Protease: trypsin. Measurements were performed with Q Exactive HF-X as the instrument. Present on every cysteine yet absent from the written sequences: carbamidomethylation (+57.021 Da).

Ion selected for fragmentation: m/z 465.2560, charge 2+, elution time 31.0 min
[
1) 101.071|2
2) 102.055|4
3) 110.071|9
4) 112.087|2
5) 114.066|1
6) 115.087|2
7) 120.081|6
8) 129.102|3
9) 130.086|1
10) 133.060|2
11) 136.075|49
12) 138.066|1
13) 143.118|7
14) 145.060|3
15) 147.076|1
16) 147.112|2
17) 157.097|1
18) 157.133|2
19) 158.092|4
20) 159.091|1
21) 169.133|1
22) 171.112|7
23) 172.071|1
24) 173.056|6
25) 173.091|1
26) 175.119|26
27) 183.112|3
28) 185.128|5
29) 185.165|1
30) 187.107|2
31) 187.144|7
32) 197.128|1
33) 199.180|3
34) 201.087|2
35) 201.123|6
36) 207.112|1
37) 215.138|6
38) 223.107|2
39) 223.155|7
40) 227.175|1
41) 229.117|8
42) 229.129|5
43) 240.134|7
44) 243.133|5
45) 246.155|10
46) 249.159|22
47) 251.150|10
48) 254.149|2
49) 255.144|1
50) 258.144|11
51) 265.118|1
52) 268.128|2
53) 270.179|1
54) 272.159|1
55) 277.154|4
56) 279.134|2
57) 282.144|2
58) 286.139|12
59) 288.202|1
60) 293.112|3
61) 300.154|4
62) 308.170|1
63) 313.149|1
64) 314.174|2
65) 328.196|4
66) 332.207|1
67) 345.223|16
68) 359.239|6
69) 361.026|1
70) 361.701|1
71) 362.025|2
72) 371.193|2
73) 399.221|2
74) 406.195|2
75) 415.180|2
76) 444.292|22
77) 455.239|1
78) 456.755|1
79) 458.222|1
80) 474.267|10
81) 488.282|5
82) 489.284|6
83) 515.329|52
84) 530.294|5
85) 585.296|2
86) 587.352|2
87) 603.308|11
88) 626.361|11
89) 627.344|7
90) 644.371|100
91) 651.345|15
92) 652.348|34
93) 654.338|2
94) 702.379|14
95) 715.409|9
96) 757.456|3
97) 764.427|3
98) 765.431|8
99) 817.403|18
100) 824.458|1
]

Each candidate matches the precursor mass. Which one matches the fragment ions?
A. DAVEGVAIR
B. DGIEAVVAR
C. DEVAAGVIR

(B)

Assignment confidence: 99%
Annotation: 102.06 -> imm(E) | 112.09 -> imm(R-NH3) | 143.12 -> GI-CO internal | 145.06 -> a_2 | 158.09 -> y_1-NH3 | 171.11 -> GI internal | 173.06 -> b_2 | 173.09 -> EA-CO internal | 175.12 -> y_1 | 201.09 -> EA internal | 215.14 -> IE-CO internal | 229.13 -> y_2-NH3 | 243.13 -> IE internal | 246.16 -> y_2 | 258.14 -> a_3 | 268.13 -> b_3-H2O | 270.18 -> AVV internal | 282.14 -> GIE-H2O internal | 286.14 -> b_3 | 300.15 -> GIE internal | 314.17 -> y_6-NH3 2+ | 328.20 -> y_3-NH3 | 345.22 -> y_3 | 371.19 -> GIEA internal | 399.22 -> EAVV internal | 415.18 -> b_4 | 444.29 -> y_4 | 515.33 -> y_5 | 585.30 -> b_6 | 626.36 -> y_6-H2O | 627.34 -> y_6-NH3 | 644.37 -> y_6 | 757.46 -> y_7
Probably mixed in: YLYEIAR (2+, m/z 464.25): 277.15 -> b_2 | 359.24 -> y_3 | 488.28 -> y_4 | 651.35 -> y_5 | 764.43 -> y_6